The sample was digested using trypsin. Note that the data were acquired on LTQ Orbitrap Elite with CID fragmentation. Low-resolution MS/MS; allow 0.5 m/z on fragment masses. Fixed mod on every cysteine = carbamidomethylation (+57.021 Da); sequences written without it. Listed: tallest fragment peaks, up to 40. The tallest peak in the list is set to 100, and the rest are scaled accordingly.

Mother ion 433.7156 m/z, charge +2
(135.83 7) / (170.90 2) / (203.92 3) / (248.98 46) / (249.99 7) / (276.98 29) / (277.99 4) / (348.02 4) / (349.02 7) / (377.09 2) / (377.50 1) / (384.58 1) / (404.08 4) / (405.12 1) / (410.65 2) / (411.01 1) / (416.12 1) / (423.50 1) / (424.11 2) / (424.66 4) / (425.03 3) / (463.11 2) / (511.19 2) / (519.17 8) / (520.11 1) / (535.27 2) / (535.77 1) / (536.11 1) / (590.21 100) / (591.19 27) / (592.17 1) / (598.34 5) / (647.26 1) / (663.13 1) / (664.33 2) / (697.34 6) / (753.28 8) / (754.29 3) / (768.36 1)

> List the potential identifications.
LYADAEGK
Confidence: 99%

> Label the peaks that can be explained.
imm. Y at 135.83 | y2 at 203.92 | a2 at 248.98 | b2 at 276.98 | b3 at 348.02 | y4 at 404.08 | y4 isotope at 405.12 | p-18^2+ at 424.66 | y5 at 519.17 | y5 isotope at 520.11 | y6 at 590.21 | y6 isotope at 591.19 | y7 at 753.28 | y7 isotope at 754.29

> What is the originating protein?
aminomethyltransferase (gcvT, A0A154IBJ6, Rhizobium leguminosarum), residues 311 to 318; it is shared, with other genes numbering 5.